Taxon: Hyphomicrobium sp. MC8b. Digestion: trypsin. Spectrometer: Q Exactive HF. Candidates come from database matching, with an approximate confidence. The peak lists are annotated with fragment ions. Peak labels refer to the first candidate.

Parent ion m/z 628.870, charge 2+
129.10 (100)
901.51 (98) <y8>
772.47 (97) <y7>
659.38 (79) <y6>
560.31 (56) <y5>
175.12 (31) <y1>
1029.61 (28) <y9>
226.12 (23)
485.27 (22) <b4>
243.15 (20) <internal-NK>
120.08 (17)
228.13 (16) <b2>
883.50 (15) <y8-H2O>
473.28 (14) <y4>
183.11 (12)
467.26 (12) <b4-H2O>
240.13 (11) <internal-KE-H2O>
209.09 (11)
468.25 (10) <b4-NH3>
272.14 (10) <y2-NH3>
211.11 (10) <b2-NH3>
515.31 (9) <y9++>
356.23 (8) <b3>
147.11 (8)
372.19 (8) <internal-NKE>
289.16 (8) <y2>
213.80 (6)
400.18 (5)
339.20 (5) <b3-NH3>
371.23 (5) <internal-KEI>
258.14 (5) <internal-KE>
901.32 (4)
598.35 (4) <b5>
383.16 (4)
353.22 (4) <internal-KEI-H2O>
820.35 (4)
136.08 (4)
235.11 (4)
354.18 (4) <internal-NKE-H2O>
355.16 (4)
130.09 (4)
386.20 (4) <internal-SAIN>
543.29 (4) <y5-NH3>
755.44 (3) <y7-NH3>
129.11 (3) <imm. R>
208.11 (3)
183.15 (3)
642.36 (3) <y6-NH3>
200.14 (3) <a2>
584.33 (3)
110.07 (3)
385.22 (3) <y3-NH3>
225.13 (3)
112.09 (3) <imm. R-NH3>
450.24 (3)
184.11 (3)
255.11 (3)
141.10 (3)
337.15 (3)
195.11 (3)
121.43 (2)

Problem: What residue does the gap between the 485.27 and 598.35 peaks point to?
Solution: That is a gap of 113.08, so it matches leucine or isoleucine (L/I) (residue mass 113.08).

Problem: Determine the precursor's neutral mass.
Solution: Mass (neutral) 1255.725 Da, computed as (m/z − 1.00728) × 2.

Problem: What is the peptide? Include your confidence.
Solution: INKEIVSAINR [0.99]

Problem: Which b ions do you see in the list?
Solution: b2, b3, b4 and b5.

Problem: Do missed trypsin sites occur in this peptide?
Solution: The number of missed sites is 1: after K3.

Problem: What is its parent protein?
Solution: Acetylglutamate kinase (argB, A0A1I7NU68, Hyphomicrobium facile), residues 122 to 132 (other genes whose proteins hold it: 1).

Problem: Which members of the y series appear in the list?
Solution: y1, y2, y4, y5, y6, y7, y8 and y9.